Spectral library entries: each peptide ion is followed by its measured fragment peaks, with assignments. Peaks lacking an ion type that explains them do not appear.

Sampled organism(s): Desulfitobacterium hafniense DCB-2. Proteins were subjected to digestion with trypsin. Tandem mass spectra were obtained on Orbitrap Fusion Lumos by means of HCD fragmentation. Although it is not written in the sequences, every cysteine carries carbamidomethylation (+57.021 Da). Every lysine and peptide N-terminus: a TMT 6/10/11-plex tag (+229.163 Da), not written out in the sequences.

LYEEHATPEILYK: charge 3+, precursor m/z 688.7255
* (102.056 25) immonium E
* (110.072 629) immonium H
* (136.077 26) immonium Y
* (173.093 19) internal AT
* (181.099 16) internal TP-18
* (199.109 142) internal TP
* (209.094 24) internal PE-18
* (209.105 45) internal HA
* (227.104 340) internal PE
* (230.172 216) intact tag
* (267.111 38) internal EH
* (315.262 54) a1
* (328.153 52) internal TPE
* (340.189 167) internal PEI
* (343.257 115) b1
* (376.279 320) y1
* (442.234 53) b5-18^2
* (451.238 553) b5^2
* (453.275 32) internal PEIL
* (478.328 18) a2
* (486.757 130) b6^2
* (506.322 113) b2
* (528.276 81) b7-18^2
* (537.281 100) b7^2
* (539.344 551) y2
* (576.803 21) b8-18^2
* (607.371 58) a3
* (635.365 312) b3
* (641.325 41) b9-18^2
* (650.330 20) b9^2
* (650.831 28) b9^2 13C
* (652.429 407) y3
* (736.414 169) a4
* (746.397 20) b4-18
* (764.409 999) b4
* (765.513 198) y4
* (873.474 85) a5
* (876.546 23) y5-18
* (894.556 104) y5
* (901.469 206) b5
* (944.512 20) a6
* (972.506 107) b6
* (991.610 379) y6
* (1045.557 16) a7
* (1055.543 30) b7-18
* (1073.554 58) b7
* (1092.657 46) y7
P(correct): 0.99

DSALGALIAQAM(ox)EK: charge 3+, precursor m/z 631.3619
* (101.072 27) immonium Q
* (185.130 29) internal AL
* (200.104 76) internal AQ
* (230.172 235) intact tag
* (271.142 30) internal AQA
* (345.200 43) b1
* (376.279 376) y1
* (417.226 41) y5-18^2
* (432.232 41) b2
* (475.275 36) a3
* (487.311 58) y2-18
* (503.270 146) b3
* (505.322 239) y2
* (588.360 231) a4
* (616.355 96) b4
* (652.358 116) y3
* (659.397 244) y4-64
* (673.377 465) b5
* (716.419 140) a6
* (723.396 136) y4
* (744.414 999) b6
* (787.456 94) y5-64
* (829.503 84) a7
* (834.429 26) y5-17
* (851.454 47) y5
* (857.499 717) b7
* (922.493 62) y6
* (970.583 84) b8
* (1041.621 55) b9
P(correct): 0.99

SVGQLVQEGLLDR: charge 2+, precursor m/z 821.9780
* (158.094 76) y1-17
* (175.120 737) y1
* (230.172 999) intact tag
* (273.121 116) y2-17
* (289.209 111) a1
* (315.133 91) internal QEG
* (317.205 382) b1
* (388.279 166) a2
* (416.274 178) b2
* (473.297 170) b3
* (573.340 228) y5
* (601.356 464) b4
* (686.446 99) a5
* (714.441 511) b5
* (813.461 74) prec-17^2
* (813.510 348) b6
* (830.443 134) y7
* (929.512 121) y8
* (941.569 87) b7
* (1042.595 156) y9
* (1070.611 132) b8
* (1127.631 205) b9
* (1170.655 87) y10
* (1227.677 293) y11
* (1326.743 112) y12
* (1468.825 88) b12
P(correct): 0.99